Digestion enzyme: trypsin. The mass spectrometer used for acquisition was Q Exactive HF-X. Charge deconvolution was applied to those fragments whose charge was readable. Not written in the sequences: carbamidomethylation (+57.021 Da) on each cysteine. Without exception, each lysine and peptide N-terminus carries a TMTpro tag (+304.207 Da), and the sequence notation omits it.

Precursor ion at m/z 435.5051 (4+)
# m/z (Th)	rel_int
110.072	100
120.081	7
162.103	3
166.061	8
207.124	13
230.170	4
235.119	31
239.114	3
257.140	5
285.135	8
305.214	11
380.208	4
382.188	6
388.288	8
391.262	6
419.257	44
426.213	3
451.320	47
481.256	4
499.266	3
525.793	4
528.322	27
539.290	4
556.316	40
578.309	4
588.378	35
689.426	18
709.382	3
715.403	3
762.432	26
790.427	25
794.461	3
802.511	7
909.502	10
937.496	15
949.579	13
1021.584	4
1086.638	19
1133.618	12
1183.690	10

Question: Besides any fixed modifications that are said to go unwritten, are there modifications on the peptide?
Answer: The answer is no.

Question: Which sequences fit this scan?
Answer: NHPHFLTHK
P(correct): 0.99

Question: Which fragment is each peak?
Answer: 451.320 (y1), 588.378 (y2), 689.426 (y3), 802.511 (y4), 949.579 (y5), 1086.638 (y6), 1183.690 (y7), 419.257 (b1), 556.316 (b2), 790.427 (b4), 937.496 (b5), 525.793 (b6 2+), 539.290 (b2-NH3), 1133.618 (b7-H2O), 391.262 (a1), 528.322 (a2), 762.432 (a4), 909.502 (a5), 207.124 (int(HP-CO)), 235.119 (int(HP)), 239.114 (int(TH)), 257.140 (int(HF-CO)), 285.135 (int(HF)), 382.188 (int(PHF)), 499.266 (int(HFLT)), 110.072 (imm(H)), 120.081 (imm(F)), 305.214 (tag ion)